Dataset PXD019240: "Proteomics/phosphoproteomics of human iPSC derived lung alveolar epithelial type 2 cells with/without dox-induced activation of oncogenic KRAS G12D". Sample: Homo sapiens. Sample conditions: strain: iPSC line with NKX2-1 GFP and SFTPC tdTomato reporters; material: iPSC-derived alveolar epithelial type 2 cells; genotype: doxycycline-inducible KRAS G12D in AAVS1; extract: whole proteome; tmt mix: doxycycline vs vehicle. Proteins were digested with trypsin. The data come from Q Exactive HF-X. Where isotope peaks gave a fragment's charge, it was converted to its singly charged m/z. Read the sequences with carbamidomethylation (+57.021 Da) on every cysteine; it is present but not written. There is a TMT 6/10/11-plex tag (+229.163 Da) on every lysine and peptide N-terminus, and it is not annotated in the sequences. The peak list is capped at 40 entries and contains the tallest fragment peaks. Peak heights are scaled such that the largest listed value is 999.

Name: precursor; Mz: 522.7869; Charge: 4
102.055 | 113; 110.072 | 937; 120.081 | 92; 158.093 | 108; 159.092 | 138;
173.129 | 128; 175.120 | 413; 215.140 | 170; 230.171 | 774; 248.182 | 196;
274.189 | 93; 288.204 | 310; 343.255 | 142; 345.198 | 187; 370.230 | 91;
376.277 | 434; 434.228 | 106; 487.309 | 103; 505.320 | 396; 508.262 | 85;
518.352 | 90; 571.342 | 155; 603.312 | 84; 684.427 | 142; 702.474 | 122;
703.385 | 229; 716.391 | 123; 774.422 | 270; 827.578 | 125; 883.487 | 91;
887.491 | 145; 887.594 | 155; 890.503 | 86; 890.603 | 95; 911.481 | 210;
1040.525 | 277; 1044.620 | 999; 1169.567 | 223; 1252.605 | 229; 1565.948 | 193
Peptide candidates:
- ASSLDAHEETISIEK (0.99)
Formula: C84[13C]8H152N20[15N]2O32; Theoretical neutral mass: 2087.1152 Da; Intensity explained: 48%; Bond coverage: 7 of 14; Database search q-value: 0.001; Protein: Serine/threonine-protein phosphatase 4 regulatory subunit 1 (PPP4R1, Q8TF05); Neutral mass: 2087.118 Da; Order not shown by the fragments: A1-D5, T10-I13
Peaks accounted for: 102.055 [imm(E)], 110.072 [imm(H)], 230.171 [intact tag], 370.230 [b2-H2O+], 376.277 [y1+], 487.309 [y2-H2O+], 505.320 [y2+], 703.385 [b5+], 774.422 [b6+], 883.487 [a7+], 911.481 [b7+], 1040.525 [b8+], 1169.567 [b9+], 1252.605 [b10-H2O+]